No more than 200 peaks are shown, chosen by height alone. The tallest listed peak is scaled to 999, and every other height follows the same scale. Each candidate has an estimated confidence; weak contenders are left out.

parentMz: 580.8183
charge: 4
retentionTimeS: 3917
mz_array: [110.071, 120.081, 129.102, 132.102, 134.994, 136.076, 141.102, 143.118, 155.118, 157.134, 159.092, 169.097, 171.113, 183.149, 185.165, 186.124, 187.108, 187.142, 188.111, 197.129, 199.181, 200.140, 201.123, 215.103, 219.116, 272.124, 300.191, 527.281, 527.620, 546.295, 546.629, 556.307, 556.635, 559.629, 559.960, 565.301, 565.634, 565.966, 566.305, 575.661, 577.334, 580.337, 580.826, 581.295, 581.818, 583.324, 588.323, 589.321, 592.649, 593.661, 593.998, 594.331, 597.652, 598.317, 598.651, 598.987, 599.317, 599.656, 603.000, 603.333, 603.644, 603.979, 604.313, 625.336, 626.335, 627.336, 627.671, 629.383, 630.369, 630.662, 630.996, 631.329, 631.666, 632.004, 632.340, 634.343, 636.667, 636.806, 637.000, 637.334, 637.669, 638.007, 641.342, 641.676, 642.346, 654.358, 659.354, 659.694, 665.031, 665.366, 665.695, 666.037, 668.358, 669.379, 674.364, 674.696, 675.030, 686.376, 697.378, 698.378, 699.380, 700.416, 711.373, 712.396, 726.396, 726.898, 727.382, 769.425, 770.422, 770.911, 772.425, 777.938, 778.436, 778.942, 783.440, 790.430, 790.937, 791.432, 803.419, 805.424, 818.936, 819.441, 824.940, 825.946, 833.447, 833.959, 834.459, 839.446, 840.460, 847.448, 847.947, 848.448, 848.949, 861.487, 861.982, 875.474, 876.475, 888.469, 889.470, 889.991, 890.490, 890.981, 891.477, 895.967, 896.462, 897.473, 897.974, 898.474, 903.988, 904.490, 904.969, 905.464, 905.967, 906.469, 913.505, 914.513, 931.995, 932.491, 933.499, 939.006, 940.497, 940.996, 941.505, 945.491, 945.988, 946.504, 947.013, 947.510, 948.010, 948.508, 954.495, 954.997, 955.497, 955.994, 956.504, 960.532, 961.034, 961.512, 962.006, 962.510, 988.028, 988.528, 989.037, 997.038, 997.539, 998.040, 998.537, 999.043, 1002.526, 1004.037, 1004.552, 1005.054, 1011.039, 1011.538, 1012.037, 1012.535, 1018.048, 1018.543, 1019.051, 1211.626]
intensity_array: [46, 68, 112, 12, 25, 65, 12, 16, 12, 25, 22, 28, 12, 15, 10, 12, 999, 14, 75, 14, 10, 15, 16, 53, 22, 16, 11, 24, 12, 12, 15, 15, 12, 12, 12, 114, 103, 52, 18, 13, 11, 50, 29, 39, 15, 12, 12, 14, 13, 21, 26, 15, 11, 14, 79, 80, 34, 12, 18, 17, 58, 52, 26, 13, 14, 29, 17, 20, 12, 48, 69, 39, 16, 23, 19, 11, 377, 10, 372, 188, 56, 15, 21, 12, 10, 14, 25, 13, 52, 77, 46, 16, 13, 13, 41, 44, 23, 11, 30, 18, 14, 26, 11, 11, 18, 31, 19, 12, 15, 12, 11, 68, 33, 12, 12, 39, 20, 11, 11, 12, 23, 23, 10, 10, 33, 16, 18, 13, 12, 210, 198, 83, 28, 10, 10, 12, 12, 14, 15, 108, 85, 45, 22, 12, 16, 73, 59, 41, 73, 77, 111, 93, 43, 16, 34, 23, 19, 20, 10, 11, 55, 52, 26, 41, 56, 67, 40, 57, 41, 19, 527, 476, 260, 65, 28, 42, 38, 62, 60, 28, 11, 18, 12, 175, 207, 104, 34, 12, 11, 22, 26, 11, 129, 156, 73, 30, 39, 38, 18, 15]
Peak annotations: imm W (159.09) | y2-H2O (169.10) | GK internal (186.12) | y2 (187.11) | y2 iso1 (188.11) | b2 (215.10) | b3 (272.12) | y3 (300.19) | b17(3+) (598.65) | b17(3+) iso1 (598.99) | b17(3+) iso2 (599.32) | b17(3+) iso3 (599.66) | b18(3+) (636.67) | b18(3+) iso1 (637.00) | b18(3+) iso2 (637.33) | b18(3+) iso3 (637.67) | b19(3+) (674.36) | b19(3+) iso1 (674.70) | b19(3+) iso2 (675.03) | b16-NH3(2+) (824.94) | b16(2+) (833.45) | b17-H2O(2+) (888.47) | b17(2+) (897.47) | b17(2+) iso1 (897.97) | b17(2+) iso2 (898.47) | b9 (940.50) | b9 iso1 (941.51) | b18-H2O(2+) (945.49) | b18-NH3(2+) (945.99) | b18(2+) (954.50) | b18(2+) iso1 (955.00) | b18(2+) iso2 (955.50) | b18(2+) iso3 (955.99) | b19-NH3(2+) (1002.53) | b19(2+) (1011.04) | b19(2+) iso1 (1011.54) | b19(2+) iso2 (1012.04) | b19(2+) iso3 (1012.54) | b11 (1211.63)
Top candidate: VDGPSGKLWRDGRGALQNIIPA - 0.90
Mods: none; Molecular formula: C102H166N32O30; Precursor mass error: -0.3 ppm; Intensity explained: 47%; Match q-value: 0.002; Taxon: Homo sapiens; Stretches of unproven order: V1-D2, P4-W9, R10-D11, G12-L16, P21-A22

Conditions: Organisms in this study: Escherichia coli and Homo sapiens. Experimental condition: strain: A549; material: cells. The spectra come from peptides that were not subjected to protease digestion. Fragment spectra were generated by HCD and measured on Orbitrap Exploris 480.